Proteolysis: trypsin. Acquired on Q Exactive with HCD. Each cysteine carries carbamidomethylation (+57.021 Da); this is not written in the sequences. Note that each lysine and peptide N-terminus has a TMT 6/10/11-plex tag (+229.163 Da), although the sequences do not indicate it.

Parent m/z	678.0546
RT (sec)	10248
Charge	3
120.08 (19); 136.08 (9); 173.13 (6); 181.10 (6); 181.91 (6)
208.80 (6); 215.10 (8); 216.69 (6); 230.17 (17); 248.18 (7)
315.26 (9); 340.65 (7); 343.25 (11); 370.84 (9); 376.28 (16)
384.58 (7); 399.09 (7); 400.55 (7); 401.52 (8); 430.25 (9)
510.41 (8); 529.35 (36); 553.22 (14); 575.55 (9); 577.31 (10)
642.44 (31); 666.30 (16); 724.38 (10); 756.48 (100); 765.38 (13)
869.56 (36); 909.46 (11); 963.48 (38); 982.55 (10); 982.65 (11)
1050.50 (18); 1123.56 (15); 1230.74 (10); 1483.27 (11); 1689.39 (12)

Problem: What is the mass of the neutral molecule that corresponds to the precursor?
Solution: 2031.142 Da = 3 × (m/z − 1.00728).

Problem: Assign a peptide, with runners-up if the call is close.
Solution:
1) LVSLNLLSPTVLSMCR, probability 99%

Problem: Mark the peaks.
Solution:
- 553.22: y4
- 666.30: y5 +L
- 765.38: y6 +V
- 963.48: y8 +PT
- 1050.50: y9 +S
- 343.25: b1 +L
- 529.35: b3 +VS
- 642.44: b4 +L
- 756.48: b5 +N
- 869.56: b6 +L
- 982.65: b7 +L
- 315.26: a1
- 230.17: cleaved tag

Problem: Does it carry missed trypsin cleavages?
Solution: None were missed.